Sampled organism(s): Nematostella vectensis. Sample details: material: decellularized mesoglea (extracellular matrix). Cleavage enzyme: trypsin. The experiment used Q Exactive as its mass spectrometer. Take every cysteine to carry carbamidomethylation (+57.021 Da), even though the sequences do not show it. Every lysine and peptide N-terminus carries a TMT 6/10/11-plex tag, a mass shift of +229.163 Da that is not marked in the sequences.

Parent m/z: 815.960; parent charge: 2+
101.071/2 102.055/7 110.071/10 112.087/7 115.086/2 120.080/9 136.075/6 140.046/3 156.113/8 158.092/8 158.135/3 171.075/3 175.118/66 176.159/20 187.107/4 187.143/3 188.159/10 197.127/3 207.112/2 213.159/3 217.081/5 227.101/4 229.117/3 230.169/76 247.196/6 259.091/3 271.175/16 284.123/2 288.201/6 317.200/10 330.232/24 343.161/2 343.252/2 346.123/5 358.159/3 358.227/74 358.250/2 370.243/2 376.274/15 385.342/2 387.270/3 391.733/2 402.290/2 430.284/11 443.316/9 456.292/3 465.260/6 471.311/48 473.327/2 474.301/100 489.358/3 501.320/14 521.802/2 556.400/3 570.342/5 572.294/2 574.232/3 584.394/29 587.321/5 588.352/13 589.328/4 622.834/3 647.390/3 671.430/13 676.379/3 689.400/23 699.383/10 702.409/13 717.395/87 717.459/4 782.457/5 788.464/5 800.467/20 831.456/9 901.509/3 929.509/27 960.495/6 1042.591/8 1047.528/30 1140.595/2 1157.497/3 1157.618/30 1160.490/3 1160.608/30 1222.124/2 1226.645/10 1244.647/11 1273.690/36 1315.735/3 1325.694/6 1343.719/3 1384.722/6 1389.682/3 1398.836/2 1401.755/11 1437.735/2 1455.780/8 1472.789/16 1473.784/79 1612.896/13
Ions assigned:
- 175.12: y1
- 288.20: y2
- 387.27: y3
- 474.30: y4
- 589.33: y5
- 702.41: y6
- 831.46: y7
- 960.50: y8
- 1047.53: y9
- 1160.61: y10
- 1273.69: y11
- 358.23: b1
- 471.31: b2
- 584.39: b3
- 671.43: b4
- 800.47: b5
- 929.51: b6
- 1042.59: b7
- 1157.62: b8
- 1244.65: b9
- 1343.72: b10
- 158.09: y1-NH3
- 271.18: y2-NH3
- 370.24: y3-NH3
- 456.29: y4-H2O
- 782.46: b5-H2O
- 1140.60: b8-NH3
- 1226.65: b9-H2O
- 330.23: a1
- 443.32: a2
- 556.40: a3
- 901.51: a6
- 187.11: int SV
- 213.16: int VL
- 217.08: int SE
- 229.12: int LD
- 259.09: int EE
- 346.12: int SEE
- 358.16: int ELD
- 101.07: immonium Q
- 102.06: immonium E
- 112.09: immonium R-NH3
- 230.17: tag ion
Top hit: QIISEELDSVLR
ID confidence: 99%
Could also be: -
PTMs: only the fixed ones
Formula: C68[13C]4H124N17[15N]O24
Monoisotopic mass: 1629.9140 Da
Share of listed intensity explained: 61%
Protein's organism: Nematostella vectensis
Precursor neutral mass: 1629.905 Da